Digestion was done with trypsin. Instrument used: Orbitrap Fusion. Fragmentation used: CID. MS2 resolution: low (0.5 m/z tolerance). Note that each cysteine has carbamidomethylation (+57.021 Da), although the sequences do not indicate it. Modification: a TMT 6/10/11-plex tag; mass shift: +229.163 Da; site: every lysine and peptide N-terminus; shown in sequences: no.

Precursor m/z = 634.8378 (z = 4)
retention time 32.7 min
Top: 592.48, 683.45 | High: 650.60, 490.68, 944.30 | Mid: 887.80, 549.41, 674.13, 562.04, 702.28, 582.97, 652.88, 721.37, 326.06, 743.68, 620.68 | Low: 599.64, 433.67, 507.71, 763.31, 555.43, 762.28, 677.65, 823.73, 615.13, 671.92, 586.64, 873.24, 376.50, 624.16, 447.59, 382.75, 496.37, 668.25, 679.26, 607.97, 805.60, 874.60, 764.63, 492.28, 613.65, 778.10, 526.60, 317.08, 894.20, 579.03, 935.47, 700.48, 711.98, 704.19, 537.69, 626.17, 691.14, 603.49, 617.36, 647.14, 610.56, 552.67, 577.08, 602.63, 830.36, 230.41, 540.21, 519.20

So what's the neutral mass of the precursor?
First m/z − 1.00728, then × 4: 2535.322 Da.

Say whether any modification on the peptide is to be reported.
No, none.

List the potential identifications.
VHSGEKPYECQLCGGK
Estimated probability: 0.99

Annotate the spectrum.
376.50 y1, 433.67 y2, 490.68 y3, 650.60 y4, 326.06 y4^2+, 526.60 y7^2+, 679.26 b8^2+, 743.68 b9^2+, 823.73 b10^2+, 887.80 b11^2+, 944.30 b12^2+, 683.45 b13^3+, 702.28 b14^3+

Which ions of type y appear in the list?
y1, y2, y3, y4 and y7.

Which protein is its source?
Hypermethylated in cancer 2 protein (HIC2, Q96JB3), residues 582 to 597.

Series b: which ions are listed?
b8, b9, b10, b11, b12, b13 and b14.

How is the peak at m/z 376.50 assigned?
The peak at m/z 376.50 comes from y1, that is, the last residue (K), charge 1+.